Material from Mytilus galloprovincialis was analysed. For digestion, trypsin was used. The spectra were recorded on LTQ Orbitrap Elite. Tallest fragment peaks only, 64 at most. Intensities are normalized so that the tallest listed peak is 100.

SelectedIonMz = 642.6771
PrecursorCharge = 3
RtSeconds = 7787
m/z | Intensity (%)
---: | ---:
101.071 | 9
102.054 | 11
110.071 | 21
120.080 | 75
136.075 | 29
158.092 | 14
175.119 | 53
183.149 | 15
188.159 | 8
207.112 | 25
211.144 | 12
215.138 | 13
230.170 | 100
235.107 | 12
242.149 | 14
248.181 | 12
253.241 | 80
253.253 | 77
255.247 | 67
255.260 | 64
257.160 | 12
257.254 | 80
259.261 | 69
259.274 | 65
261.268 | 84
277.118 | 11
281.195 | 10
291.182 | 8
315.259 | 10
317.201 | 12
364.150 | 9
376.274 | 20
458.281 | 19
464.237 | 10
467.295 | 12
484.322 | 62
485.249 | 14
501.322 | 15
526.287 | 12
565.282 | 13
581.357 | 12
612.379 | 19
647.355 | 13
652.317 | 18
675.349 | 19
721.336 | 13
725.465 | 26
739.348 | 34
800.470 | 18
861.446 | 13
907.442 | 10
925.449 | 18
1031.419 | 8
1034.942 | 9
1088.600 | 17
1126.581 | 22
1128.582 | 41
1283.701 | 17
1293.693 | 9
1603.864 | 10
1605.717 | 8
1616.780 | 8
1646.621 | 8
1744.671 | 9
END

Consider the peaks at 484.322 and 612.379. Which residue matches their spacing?
The gap is 128.057, which matches glutamine (Q), residue mass 128.059.

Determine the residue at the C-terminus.
R (arginine).

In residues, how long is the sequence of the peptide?
Number of residues: 15.

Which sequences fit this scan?
[+229.1629]-SM[+15.9949]TSSVSFELQPIVR, probability 99%

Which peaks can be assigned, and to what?
imm Q = 101.071, imm E = 102.054, imm F = 120.080, y(1)-17 = 158.092, y(1) = 175.119, intact tag = 230.170, y(2)-17 = 257.160, b(1) = 317.201, internal SFE = 364.150, b(2) = 464.237, y(4)-17 = 467.295, y(4) = 484.322, b(3) = 565.282, y(5) = 612.379, b(4) = 652.317, b(5)-64 = 675.349, b(5)-18 = 721.336, y(6) = 725.465, b(5) = 739.348, b(7)-64 = 861.446, b(7)-18 = 907.442, b(7) = 925.449, y(9) = 1088.600

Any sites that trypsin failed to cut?
Missed cleavages: none.

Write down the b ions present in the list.
b1, b2, b3, b4, b5 and b7.